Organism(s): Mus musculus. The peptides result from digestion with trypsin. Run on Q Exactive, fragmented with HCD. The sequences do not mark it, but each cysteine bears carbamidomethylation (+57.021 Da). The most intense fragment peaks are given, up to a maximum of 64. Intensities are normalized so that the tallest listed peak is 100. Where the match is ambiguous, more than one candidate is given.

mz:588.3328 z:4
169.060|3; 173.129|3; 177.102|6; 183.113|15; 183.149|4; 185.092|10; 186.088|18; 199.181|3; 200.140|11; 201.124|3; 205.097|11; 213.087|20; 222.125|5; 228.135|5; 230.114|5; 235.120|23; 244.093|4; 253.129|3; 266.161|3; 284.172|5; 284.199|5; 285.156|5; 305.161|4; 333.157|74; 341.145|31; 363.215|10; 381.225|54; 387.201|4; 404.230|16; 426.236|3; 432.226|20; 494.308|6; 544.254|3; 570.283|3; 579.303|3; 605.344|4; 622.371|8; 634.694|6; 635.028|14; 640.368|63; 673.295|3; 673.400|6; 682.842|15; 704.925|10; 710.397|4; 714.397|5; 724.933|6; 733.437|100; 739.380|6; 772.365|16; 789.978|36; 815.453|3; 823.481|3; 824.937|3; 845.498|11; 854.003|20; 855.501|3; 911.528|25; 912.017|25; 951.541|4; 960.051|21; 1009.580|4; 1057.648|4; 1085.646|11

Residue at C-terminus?
K, that is, lysine.

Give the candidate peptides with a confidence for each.
FGQVPDQLGGLRLFTVQIPHK (99%)

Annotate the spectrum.
TV-CO internal	173.129
a2	177.102
TV-H2O internal	183.113
PD-CO internal	185.092
GQ internal	186.088
QV-CO internal	200.140
TV internal	201.124
b2	205.097
PD internal	213.087
QV internal	228.135
PH internal	235.120
DQ internal	244.093
y2-H2O	266.161
y2	284.172
GQV internal	285.156
a3	305.161
b3	333.157
PDQ internal	341.145
y3-H2O	363.215
y3	381.225
a4	404.230
b4	432.226
y4	494.308
y5-NH3	605.344
y5	622.371
y17+++	640.368
y18+++	673.400
y12++	704.925
y13-NH3++	724.933
y13++	733.437
b7	772.365
y14++	789.978
b15++	815.453
y15-NH3++	845.498
y15++	854.003
y16++	911.528
y8-H2O	951.541
y17++	960.051
y18++	1009.580

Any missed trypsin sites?
Yes, 1: after R12.

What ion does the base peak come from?
Identity of m/z 733.437: y13++ - the last 13 residues (GGLRLFTVQIPHK), charge 2+.

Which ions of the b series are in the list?
b2, b3, b4, b7 and b15.